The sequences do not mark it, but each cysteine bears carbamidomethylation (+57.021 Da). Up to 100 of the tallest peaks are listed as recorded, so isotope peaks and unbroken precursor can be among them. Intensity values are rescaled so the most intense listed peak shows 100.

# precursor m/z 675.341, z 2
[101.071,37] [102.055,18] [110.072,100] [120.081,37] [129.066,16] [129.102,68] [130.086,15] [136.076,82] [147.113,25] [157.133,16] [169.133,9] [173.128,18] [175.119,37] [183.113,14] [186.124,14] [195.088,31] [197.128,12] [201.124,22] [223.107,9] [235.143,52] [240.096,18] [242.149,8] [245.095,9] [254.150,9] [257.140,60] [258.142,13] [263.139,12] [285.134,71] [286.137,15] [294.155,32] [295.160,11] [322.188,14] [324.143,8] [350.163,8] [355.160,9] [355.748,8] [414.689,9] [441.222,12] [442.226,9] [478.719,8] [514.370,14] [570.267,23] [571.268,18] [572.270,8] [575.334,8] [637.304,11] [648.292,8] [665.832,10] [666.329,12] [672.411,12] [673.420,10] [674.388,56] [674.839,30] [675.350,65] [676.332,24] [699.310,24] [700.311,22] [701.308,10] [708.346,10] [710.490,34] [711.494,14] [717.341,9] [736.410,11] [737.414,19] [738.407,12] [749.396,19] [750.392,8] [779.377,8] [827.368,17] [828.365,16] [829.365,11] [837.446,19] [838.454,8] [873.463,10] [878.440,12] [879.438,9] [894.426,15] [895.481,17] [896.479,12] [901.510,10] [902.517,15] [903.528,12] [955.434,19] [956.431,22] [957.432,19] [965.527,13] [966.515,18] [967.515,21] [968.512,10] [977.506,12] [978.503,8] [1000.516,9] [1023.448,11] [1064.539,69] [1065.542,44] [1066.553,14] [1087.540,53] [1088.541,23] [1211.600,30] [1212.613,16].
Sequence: YVSYGETVLYR (high, 90%)
Theoretical neutral mass: 1348.6663 Da | Share of listed intensity explained: 17% | Cleavages seen: 5 of 10 | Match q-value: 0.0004 | Precursor neutral mass: 1348.667 Da | Residues whose order the peaks leave open: Y1-V2, G5-E6, T7-Y10
Fragment ions: Imm-E (102.055), Imm-Y (136.076), y1 (175.119), a2 (235.143), b2 (263.139), precursor-H2O^2 (666.329), b6 (699.310), y7 (837.446), y7 13C (838.454), y8 (1000.516), y9 (1087.540), y9 13C (1088.541)
Likely co-fragmented peptide: HFSVEGQLEFR (2+), giving b2 (285.134), y2 (322.188), y6 (749.396), y7 (878.440), y8 (977.506), y9 (1064.539), y10 (1211.600)

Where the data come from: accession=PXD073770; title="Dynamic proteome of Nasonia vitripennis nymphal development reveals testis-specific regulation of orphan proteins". Sample from Nasonia vitripennis. Proteolysis was carried out with trypsin. The instrument was Q Exactive HF.